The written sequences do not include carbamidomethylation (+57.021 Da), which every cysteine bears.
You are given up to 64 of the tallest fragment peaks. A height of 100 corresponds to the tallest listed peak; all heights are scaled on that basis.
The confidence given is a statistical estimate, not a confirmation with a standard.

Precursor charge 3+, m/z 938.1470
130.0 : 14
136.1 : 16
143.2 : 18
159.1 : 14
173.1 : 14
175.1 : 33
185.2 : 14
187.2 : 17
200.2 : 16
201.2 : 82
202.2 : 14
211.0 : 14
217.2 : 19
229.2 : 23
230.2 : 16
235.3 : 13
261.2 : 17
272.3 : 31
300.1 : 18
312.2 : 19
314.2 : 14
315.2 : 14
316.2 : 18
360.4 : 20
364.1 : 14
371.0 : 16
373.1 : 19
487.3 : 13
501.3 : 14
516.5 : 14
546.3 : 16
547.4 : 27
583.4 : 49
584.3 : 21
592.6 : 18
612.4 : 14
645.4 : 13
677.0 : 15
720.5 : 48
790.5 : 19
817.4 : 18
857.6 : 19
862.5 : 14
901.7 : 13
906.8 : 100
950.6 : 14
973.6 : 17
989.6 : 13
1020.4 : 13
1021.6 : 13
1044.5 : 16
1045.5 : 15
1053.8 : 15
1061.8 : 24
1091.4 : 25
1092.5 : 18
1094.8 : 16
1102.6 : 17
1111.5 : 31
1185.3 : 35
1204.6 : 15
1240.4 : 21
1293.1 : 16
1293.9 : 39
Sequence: DLSEFVEDFRTLVGIAANDHPTLPR - secure
Chemical formula: C125H194N34O40; Monoisotopic mass: 2811.4192 Da; Mass error: +0.0 ppm; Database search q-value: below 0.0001; Protein: Monoacylglycerol lipase (MSMEG_0220, A0QNZ7); Location: 81-105; Taxon: Mycolicibacterium smegmatis; Observed mass: 2811.419 Da
Peak labels: a2 = 201.2, y5 = 583.4, y6 = 720.5, y1 = 175.1, y20²⁺ = 1111.5, y2 = 272.3, y19²⁺ = 1061.8, b2 = 229.2, y5 iso1 = 584.3, b3 = 316.2, y7-H2O = 817.4, y10²⁺ = 546.3, y11 = 1204.6, y23³⁺ = 862.5, y9 = 1020.4, b18²⁺ = 989.6

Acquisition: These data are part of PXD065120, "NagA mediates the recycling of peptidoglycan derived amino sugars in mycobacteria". Sample species: Mycolicibacterium smegmatis. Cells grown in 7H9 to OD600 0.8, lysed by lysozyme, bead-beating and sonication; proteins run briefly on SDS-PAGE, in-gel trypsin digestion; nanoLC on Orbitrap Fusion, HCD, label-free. Conditions of this sample: material: whole cells; medium: Middlebrook 7H9; time: mid-exponential phase (OD600 0.8); genotype: wild type. The digest was prepared with trypsin. Instrument | Orbitrap Fusion. Fragments were measured at unit resolution, so match them within 0.5 m/z.